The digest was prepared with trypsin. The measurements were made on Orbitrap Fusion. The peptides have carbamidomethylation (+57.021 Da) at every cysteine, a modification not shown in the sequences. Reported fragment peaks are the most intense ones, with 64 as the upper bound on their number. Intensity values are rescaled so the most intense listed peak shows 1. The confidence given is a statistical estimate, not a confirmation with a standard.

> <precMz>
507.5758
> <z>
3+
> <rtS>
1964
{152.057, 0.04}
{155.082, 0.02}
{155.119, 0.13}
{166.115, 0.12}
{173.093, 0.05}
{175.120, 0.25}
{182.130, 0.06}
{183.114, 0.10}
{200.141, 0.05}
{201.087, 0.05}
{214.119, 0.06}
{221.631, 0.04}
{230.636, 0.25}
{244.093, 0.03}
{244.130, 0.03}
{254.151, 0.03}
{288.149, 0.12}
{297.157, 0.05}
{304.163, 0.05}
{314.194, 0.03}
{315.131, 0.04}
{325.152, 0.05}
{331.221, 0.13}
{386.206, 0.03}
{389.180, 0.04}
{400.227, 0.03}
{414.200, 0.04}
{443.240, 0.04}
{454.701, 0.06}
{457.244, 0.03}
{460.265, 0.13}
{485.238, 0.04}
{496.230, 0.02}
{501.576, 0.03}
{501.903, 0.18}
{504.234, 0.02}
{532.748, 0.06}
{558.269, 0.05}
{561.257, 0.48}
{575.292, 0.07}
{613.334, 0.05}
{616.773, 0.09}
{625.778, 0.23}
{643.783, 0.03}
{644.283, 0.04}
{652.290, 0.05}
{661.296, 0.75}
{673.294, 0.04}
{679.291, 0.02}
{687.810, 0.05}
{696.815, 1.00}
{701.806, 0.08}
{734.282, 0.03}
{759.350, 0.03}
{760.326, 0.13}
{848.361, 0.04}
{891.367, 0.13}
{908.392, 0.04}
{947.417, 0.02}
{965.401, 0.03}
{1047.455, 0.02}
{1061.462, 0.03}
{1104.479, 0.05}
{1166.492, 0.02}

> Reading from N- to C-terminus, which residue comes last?
That is arginine (R).

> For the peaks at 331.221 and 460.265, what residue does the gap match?
That is a gap of 129.044, so it matches glutamate (E) (residue mass 129.043).

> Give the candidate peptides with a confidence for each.
KAAEGGVMSDDERR
Chance of being right: 0.99

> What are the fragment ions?
175.120 y1 +R
331.221 y2 +R
166.115 y2^2
460.265 y3 +E
230.636 y3^2
575.292 y4 +D
288.149 y4^2
389.180 y6^2 +SD
908.392 y7 +M
454.701 y7^2
504.234 y8^2 +V
532.748 y9^2 +G
561.257 y10^2 +G
625.778 y11^2 +E
661.296 y12^2 +A
696.815 y13^2 +A
200.141 b2 +KA
457.244 b5 +AEG
613.334 b7 +GV
1061.462 b11
314.194 y2-NH3
443.240 y3-NH3
221.631 y3-H2O^2
558.269 y4-NH3
673.294 y5-NH3
760.326 y6-NH3
891.367 y7-NH3
1047.455 y9-NH3
1104.479 y10-NH3
616.773 y11-H2O^2
652.290 y12-H2O^2
687.810 y13-H2O^2
182.130 b2-H2O
183.114 b2-NH3
254.151 b3-NH3
501.576 p-H2O^3
501.903 p-NH3^3
173.093 internal AE-CO
201.087 internal AE
214.119 internal GGV
244.093 internal EGG
315.131 internal AEGG

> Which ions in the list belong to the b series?
b2, b5, b7 and b11.